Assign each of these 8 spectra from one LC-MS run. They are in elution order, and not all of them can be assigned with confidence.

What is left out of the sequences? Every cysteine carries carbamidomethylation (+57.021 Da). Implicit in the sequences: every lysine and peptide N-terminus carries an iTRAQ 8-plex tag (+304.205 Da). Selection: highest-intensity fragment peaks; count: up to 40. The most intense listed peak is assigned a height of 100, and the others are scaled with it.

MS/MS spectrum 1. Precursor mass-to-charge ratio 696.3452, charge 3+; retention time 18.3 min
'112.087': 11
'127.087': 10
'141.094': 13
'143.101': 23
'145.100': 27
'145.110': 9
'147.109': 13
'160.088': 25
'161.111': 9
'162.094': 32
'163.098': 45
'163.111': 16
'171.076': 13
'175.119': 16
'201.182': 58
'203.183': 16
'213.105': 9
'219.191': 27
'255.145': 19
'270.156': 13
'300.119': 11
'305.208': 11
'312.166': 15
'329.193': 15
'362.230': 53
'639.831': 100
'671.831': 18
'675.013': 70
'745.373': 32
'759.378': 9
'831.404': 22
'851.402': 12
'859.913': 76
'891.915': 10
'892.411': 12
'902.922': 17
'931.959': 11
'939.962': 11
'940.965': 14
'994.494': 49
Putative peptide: GPNGDAGRP[Oxidation]GEP[Oxidation]GLM[Oxidation]GPR
Confidence: long shot
Assignments: 175.119: y(1), 329.193: y(3), 759.378: y(7), 671.831: y(13)++, 362.230: b(1), 745.373: b(5), 255.145: y(2)-NH3, 312.166: y(3)-NH3, 994.494: y(10)-CH4SO, 639.831: y(13)-CH4SO++, 675.013: p-CH4SO+++, 112.087: imm. R-NH3

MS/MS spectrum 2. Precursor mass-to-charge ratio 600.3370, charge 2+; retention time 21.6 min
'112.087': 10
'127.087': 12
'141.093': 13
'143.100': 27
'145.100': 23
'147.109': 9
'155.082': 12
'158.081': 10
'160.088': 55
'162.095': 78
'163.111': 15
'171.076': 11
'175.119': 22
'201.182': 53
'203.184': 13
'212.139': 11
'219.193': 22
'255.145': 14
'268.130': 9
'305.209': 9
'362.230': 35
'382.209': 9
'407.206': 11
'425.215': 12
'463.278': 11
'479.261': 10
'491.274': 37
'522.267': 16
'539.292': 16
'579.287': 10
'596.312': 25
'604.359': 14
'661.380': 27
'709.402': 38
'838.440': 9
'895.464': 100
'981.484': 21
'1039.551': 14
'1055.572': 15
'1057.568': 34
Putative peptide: GEIGPP[Oxidation]GPR
Confidence: likely
Assignments: 175.119: y(1), 539.292: y(5), 596.312: y(6), 709.402: y(7), 838.440: y(8), 362.230: b(1), 491.274: b(2), 604.359: b(3), 661.380: b(4), 255.145: y(2)-NH3, 425.215: y(4)-NH3, 522.267: y(5)-NH3, 579.287: y(6)-NH3, 463.278: a(2), 268.130: GPP[Oxidation] internal, 112.087: imm. R-NH3, 305.209: intact tag

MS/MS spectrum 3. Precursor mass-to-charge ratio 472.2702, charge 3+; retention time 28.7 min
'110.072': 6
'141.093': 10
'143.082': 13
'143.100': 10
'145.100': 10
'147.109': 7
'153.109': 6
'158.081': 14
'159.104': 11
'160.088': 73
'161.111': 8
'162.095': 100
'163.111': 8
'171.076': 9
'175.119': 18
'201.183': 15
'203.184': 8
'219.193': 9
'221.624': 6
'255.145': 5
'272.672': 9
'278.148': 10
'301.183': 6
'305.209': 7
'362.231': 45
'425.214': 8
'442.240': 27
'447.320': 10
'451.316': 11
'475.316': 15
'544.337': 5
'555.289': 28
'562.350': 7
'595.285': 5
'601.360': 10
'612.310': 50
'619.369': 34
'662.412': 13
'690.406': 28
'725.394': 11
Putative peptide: GISGAIGP[Oxidation]P[Oxidation]GPR
Confidence: likely
Assignments: 175.119: y(1), 442.240: y(4), 221.624: y(4)++, 555.289: y(5), 278.148: y(5)++, 612.310: y(6), 725.394: y(7), 362.231: b(1), 475.316: b(2), 562.350: b(3), 619.369: b(4), 690.406: b(5), 255.145: y(2)-NH3, 425.214: y(4)-NH3, 595.285: y(6)-NH3, 544.337: b(3)-H2O, 601.360: b(4)-H2O, 447.320: a(2), 662.412: a(5), 143.082: GP[Oxidation]-CO internal, 171.076: GP[Oxidation] internal

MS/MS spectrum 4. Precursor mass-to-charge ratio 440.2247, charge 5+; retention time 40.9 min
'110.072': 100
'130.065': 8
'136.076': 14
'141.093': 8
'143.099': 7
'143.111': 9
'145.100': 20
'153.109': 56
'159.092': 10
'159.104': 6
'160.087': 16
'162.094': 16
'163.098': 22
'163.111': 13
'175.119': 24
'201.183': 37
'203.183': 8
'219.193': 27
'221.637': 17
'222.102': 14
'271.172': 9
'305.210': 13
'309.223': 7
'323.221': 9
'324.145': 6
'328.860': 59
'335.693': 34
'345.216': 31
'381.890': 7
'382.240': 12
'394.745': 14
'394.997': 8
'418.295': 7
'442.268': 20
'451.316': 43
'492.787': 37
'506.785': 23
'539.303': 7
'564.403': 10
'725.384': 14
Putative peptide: HVEMTSLCAHWQVHR picked at isotope +2
Confidence: toss-up
Assignments: 175.119: y(1), 539.303: y(4), 725.384: y(5), 442.268: b(1), 221.637: b(1)++, 271.172: b(2)++, 335.693: b(3)++, 110.072: imm. H, 159.092: imm. W, 305.210: intact tag

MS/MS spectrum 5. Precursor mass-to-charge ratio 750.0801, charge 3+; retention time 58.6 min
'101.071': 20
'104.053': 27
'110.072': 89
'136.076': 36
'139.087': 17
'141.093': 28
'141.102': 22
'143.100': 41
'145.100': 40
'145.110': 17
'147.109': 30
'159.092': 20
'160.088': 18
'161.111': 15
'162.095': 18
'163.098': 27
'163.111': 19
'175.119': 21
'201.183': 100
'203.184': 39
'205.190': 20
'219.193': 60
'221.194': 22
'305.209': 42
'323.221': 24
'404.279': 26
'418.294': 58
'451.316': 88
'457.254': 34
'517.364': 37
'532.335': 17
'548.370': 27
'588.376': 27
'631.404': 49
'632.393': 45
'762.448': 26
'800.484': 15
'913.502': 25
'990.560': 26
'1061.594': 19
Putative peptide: LVNMLDAVQENQHK picked at isotope +1
Confidence: likely
Could also be: LVNMLDAVQEN[Deamidated]QHK, long shot; LVNMLDAVQ[Deamidated]ENQHK, long shot; LVNMLDAVQENQ[Deamidated]HK, long shot
Deamidation and a 13C precursor both add about 1 Da.
Assignments, assuming the first: 451.316: y(1), 588.376: y(2), 418.294: b(1), 517.364: b(2), 631.404: b(3), 762.448: b(4), 990.560: b(6), 1061.594: b(7), 101.071: imm. Q, 104.053: imm. M, 110.072: imm. H, 305.209: intact tag

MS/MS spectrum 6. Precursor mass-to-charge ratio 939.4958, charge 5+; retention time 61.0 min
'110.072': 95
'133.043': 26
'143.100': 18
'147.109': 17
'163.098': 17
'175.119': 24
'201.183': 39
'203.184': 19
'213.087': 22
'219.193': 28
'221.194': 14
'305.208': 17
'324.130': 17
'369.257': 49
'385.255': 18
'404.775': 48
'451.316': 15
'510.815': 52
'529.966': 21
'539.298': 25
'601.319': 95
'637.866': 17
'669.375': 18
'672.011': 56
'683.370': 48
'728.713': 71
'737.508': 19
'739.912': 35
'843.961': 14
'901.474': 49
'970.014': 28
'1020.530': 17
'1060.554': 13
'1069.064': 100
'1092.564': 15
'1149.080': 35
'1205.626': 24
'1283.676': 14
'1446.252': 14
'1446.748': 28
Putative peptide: KAPDAGGCLHADPDLGVLCPTGCQLQEALLQQERPIR picked at isotope +1
Confidence: near certain
Modified residues: only the fixed ones; Molecular formula: C186[13C]14H331N59[15N]2O62S3; Monoisotopic mass: 4691.4196 Da; Backbone bonds with an ion: 18 of 36; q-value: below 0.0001; Order not fixed by the main ion series: P3-D4, A5-C8, P13-D14, G22-R34, P35-I36
Assignments: 175.119: y(1), 385.255: y(3), 970.014: y(16)++, 1020.530: y(17)++, 1069.064: y(18)++, 1149.080: y(19)++, 1205.626: y(20)++, 1283.676: y(22)++, 1446.252: y(25)++, 737.508: b(1), 369.257: b(1)++, 404.775: b(2)++, 510.815: b(4)++, 683.370: b(8)++, 739.912: b(9)++, 539.298: b(10)+++, 843.961: b(11)++, 901.474: b(12)++, 601.319: b(12)+++, 672.011: b(14)+++, 1092.564: b(16)++, 728.713: b(16)+++, 1060.554: y(18)-NH3++, 213.087: PD internal, 324.130: HAD internal, 110.072: imm. H, 133.043: imm. C(cam), 1446.748: y(25)++ isotope

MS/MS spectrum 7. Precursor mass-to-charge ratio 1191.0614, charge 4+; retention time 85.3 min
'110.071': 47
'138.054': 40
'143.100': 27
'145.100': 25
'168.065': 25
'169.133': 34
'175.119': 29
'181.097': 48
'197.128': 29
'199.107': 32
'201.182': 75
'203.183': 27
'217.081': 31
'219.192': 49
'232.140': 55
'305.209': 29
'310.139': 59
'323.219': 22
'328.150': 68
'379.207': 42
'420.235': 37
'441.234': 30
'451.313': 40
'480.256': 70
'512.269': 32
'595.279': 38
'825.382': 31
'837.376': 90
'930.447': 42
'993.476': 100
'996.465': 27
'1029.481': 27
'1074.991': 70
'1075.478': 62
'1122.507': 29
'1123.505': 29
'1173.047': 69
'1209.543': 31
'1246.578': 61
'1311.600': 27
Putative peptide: DKCPCCYGPLECPVFPTELAFALDTSEGVNQDTFGR picked at isotope +2
Confidence: very likely
Modified residues: only the fixed ones; Molecular formula: C193[13C]14H316N52[15N]2O66S4; Monoisotopic mass: 4758.2324 Da; Backbone bonds with an ion: 16 of 35; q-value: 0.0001; Order not fixed by the main ion series: K2-G8, P9-L10, E11-C12, P16-T25, G28-V29, N30-Q31
Assignments: 175.119: y(1), 232.140: y(2), 379.207: y(3), 480.256: y(4), 595.279: y(5), 837.376: y(7), 993.476: y(9), 1122.507: y(10), 1209.543: y(11), 420.235: b(1), 825.382: b(8)++, 930.447: b(10)++, 1074.991: b(12)++, 1123.505: b(13)++, 1173.047: b(14)++, 1246.578: b(15)++, 169.133: PV-CO internal, 181.097: PT-H2O internal, 197.128: PV internal, 199.107: PT internal, 217.081: DT internal, 310.139: PTE-H2O internal, 328.150: PTE internal, 441.234: PTEL internal, 512.269: PTELA internal, 305.209: intact tag

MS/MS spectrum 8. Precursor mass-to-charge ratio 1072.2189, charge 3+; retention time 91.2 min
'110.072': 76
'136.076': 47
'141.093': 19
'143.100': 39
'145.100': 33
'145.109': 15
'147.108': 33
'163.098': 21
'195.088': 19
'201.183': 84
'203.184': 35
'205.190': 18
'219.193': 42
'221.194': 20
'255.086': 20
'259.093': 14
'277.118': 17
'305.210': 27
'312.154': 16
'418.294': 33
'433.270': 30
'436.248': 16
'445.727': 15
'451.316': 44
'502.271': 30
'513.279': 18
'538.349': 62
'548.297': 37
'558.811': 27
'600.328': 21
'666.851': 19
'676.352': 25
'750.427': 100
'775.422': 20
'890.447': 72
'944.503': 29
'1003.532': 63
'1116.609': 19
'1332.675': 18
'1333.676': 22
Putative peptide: QDQVDILTDLAAYFEEIGHPDSK picked at isotope +2
Confidence: near certain
Modified residues: only the fixed ones; Molecular formula: C129[13C]14H222N34[15N]2O47; Monoisotopic mass: 3211.6498 Da; Backbone bonds with an ion: 12 of 22; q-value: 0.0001; Order not fixed by the main ion series: T8-D9, L10-I17, G18-H19, P20-D21
Assignments: 451.316: y(1), 538.349: y(2), 750.427: y(4), 944.503: y(6), 433.270: b(1), 548.297: b(2), 676.352: b(3), 775.422: b(4), 890.447: b(5), 1003.532: b(6), 1116.609: b(7), 1332.675: b(9), 195.088: GH internal, 259.093: EE internal, 277.118: FE internal, 110.072: imm. H, 136.076: imm. Y, 305.210: intact tag, 1333.676: b(9) isotope

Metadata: The sample was prepared from Homo sapiens. Sample conditions: material: uterosacral ligament connective tissue. Enzymatic digestion was performed using trypsin. Mass spectrometer: Q Exactive.